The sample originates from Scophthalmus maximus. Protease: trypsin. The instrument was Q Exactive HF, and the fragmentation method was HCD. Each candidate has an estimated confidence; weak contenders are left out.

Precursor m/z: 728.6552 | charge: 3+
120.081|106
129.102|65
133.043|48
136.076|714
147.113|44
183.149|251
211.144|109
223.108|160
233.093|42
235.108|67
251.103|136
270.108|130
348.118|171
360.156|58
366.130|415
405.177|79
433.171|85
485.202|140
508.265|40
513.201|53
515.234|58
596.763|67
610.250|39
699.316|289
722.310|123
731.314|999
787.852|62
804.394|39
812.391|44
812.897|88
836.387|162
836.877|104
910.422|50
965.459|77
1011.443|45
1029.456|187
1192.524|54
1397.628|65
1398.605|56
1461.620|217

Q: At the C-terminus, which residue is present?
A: That is lysine (K).

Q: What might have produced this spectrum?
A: {"YSDFPIPGDYPNYM(ox)HHSK": 0.95}

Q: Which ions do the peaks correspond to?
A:
120.081,immonium F
129.102,y1-H2O+
136.076,immonium Y
147.113,y1+
183.149,internal PI-CO
211.144,internal PI
223.108,a2+
233.093,b2-H2O+
251.103,b2+
270.108,internal PGD
348.118,b3-H2O+
360.156,internal DFP
366.130,b3+
433.171,internal PGDY
485.202,a4+
508.265,y4+
513.201,b4+
515.234,y8++
596.763,y9++
610.250,b5+
699.316,y12-CH4SO++
722.310,y12-H2O++
731.314,y12++
787.852,y13++
836.387,y14++
965.459,y8-CH4SO+
1011.443,y8-H2O+
1029.456,y8+
1192.524,y9+
1397.628,y12-CH4SO+
1461.620,y12+

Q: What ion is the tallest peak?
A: Peak at m/z 731.314, assigned y12++: the last 12 residues (PGDYPNYMHHSK), charge 2+.